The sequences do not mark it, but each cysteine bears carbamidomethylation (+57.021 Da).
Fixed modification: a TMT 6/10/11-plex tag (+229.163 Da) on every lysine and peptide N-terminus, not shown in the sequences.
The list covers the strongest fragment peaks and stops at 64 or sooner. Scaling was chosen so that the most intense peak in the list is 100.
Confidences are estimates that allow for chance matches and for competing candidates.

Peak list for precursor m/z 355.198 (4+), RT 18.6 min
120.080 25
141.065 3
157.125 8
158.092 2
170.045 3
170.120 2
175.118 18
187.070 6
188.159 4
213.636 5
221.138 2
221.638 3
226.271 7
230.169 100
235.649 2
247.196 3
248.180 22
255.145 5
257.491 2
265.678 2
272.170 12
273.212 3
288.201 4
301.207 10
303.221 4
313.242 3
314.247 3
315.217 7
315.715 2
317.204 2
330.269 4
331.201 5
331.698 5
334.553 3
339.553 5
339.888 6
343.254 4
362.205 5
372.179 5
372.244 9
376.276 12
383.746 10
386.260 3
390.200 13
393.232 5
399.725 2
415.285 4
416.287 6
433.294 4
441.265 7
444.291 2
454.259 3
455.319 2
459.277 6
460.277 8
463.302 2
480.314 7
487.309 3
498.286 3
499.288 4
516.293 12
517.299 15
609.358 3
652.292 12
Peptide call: CFDHKPR
Certainty: firm, 99%
Modifications: only the fixed ones
Matched intensity: 44%
Neutral mass: 1416.763 Da
Identified fragments: 120.08 immonium F | 158.09 y1-17 | 175.12 y1 | 230.17 whole tag | 255.15 y2-17 | 272.17 y2 | 315.22 y3^2 | 362.21 a1 | 383.75 y4^2 | 390.20 b1 | 652.29 b3

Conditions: Material from Homo sapiens was analysed. The sample: strain: SaOS-2; material: osteosarcoma cells; tmt mix: MST4 overexpression and empty vector control, three replicates each. Digestion enzyme: trypsin. Fragment spectra were generated by HCD and measured on Orbitrap Fusion.